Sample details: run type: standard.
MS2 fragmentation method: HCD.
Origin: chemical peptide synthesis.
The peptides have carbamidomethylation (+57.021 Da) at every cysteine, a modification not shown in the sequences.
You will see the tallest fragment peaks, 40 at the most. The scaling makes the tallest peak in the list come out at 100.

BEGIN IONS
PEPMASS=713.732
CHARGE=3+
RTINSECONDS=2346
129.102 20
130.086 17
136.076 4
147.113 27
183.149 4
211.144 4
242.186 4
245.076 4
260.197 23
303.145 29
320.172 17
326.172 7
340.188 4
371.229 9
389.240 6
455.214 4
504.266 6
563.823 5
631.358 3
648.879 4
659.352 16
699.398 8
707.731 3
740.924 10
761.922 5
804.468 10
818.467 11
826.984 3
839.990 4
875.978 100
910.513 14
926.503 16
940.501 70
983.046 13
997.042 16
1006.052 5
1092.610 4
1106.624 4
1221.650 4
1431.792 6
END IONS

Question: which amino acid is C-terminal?
Lysine [K].

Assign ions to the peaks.
y1-H2O = 129.102 | y1-NH3 = 130.086 | imm Y = 136.076 | y1 = 147.113 | int. PL-CO = 183.149 | int. PL = 211.144 | y2-H2O = 242.186 | int. DE = 245.076 | y2 = 260.197 | b2-NH3 = 303.145 | b2 = 320.172 | int. PID = 326.172 | int. PLE = 340.188 | y3-H2O = 371.229 | y3 = 389.240 | int. EPID = 455.214 | y4 = 504.266 | b9++ = 563.823 | a5 = 631.358 | b11++ = 648.879 | b5 = 659.352 | prec-H2O+++ = 707.731 | y13++ = 740.924 | b13++ = 761.922 | b14++ = 818.467 | b15++ = 875.978 | y16++ = 910.513 | b16++ = 940.501 | b17++ = 997.042

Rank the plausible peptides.
YRPLEPTLRVAEPIDELK
Confidence: 99%

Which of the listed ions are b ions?
b2, b5, b9, b11, b13, b14, b15, b16 and b17.